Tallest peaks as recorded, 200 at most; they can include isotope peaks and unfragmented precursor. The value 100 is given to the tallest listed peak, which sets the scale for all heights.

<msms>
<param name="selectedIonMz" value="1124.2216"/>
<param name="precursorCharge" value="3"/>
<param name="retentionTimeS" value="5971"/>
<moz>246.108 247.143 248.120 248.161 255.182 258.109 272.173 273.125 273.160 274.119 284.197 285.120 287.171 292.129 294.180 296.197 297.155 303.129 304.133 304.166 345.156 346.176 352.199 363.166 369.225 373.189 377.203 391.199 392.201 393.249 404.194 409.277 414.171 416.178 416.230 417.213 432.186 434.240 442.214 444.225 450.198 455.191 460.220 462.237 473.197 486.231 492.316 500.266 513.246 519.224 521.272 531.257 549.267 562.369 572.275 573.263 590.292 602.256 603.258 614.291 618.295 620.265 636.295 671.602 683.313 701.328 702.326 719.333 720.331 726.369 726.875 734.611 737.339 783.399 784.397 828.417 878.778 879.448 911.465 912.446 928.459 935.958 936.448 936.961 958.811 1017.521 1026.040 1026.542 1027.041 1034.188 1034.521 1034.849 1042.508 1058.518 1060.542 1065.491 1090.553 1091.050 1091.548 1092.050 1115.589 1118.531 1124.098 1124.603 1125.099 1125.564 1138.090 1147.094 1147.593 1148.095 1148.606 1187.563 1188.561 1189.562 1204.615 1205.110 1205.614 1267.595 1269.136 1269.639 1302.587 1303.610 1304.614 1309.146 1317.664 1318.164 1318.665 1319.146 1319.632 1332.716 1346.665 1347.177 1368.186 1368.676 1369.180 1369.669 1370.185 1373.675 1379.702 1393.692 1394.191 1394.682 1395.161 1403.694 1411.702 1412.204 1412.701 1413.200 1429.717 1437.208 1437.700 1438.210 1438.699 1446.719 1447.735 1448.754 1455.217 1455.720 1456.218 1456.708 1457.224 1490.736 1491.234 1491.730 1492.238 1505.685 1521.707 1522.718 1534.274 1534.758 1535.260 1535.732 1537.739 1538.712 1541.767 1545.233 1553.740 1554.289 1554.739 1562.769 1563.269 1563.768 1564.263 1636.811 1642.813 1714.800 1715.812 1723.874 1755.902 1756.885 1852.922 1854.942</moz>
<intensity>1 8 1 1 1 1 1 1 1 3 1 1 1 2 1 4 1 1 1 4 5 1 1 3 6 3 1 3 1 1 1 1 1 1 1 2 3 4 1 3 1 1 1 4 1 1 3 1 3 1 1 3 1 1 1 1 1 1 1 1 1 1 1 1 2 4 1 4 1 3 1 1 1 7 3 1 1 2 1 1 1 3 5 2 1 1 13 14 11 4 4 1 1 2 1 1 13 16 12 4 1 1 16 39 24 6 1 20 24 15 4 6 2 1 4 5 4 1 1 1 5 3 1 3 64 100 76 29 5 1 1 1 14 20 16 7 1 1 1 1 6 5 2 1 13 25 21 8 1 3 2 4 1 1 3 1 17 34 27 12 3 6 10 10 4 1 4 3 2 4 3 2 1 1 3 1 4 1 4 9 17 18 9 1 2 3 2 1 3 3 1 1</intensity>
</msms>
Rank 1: VFGSASSTPEDLPLVRPLSDDEFQPWMPPR (0.99)
Modifications: none; Chemical formula: C152H228N38O47S; Monoisotopic mass: 3369.6340 Da; Error: +2.7 ppm; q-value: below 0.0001
Annotated peaks: 272.173 is y2 +PR | 369.225 is y3 +P | 500.266 is y4 +M | 783.399 is y6 +PW | 911.465 is y7 +Q | 1058.518 is y8 +F | 1187.563 is y9 +E | 1302.587 is y10 +D | 1714.800 is y14 | 935.958 is y15^2 +R | 1090.553 is y18^2 +PLV | 1147.094 is y19^2 +L | 1204.615 is y20^2 +D | 1269.136 is y21^2 +E | 1317.664 is y22^2 +P | 1368.186 is y23^2 +T | 1411.702 is y24^2 +S | 1455.217 is y25^2 +S | 1490.736 is y26^2 +A | 1534.274 is y27^2 +S | 1562.769 is y28^2 +G | 247.143 is b2 +VF | 304.166 is b3 +G | 391.199 is b4 +S | 462.237 is b5 +A | 549.267 is b6 +S | 636.295 is b7 +S | 737.339 is b8 +T | 352.199 is y3-NH3 | 1138.090 is y19-H2O^2 | 1309.146 is y22-NH3^2 | 1446.719 is y25-NH3^2 | 1553.740 is y28-H2O^2 | 373.189 is b4-H2O | 444.225 is b5-H2O | 531.257 is b6-H2O | 618.295 is b7-H2O | 719.333 is b8-H2O | 1026.040 is b20-H2O^2 | 434.240 is a5 | 521.272 is a6 | 1118.531 is precursor-NH3^3 | 246.108 is int SAS | 274.119 is int FGS-H2O | 292.129 is int FGS | 303.129 is int GSAS | 363.166 is int FGSA | 392.201 is b4 isotope | 720.331 is b8-H2O isotope | 784.397 is y6 isotope | 1026.542 is b20-H2O^2 isotope | 1027.041 is b20-H2O^2 2nd isotope | 1091.050 is y18^2 isotope | 1091.548 is y18^2 2nd isotope | 1092.050 is y18^2 3rd isotope | 1147.593 is y19^2 isotope | 1148.095 is y19^2 2nd isotope | 1148.606 is y19^2 3rd isotope | 1188.561 is y9 isotope | 1189.562 is y9 2nd isotope | 1205.110 is y20^2 isotope | 1205.614 is y20^2 2nd isotope | 1269.639 is y21^2 isotope | 1318.164 is y22^2 isotope | 1318.665 is y22^2 2nd isotope | 1368.676 is y23^2 isotope | 1369.180 is y23^2 2nd isotope | 1412.204 is y24^2 isotope | 1412.701 is y24^2 2nd isotope | 1413.200 is y24^2 3rd isotope | 1455.720 is y25^2 isotope | 1456.218 is y25^2 2nd isotope | 1456.708 is y25^2 3rd isotope | 1491.234 is y26^2 isotope | 1491.730 is y26^2 2nd isotope | 1492.238 is y26^2 3rd isotope | 1563.269 is y28^2 isotope | 1563.768 is y28^2 2nd isotope | 1564.263 is y28^2 3rd isotope | 1715.812 is y14 isotope

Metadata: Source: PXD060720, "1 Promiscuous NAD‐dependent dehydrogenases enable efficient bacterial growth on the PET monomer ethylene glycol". organism=Paracoccus denitrificans SD1. Recorded for this sample: material: cells. Cleaved with trypsin. Instrument = Orbitrap Exploris 480; fragmentation = HCD.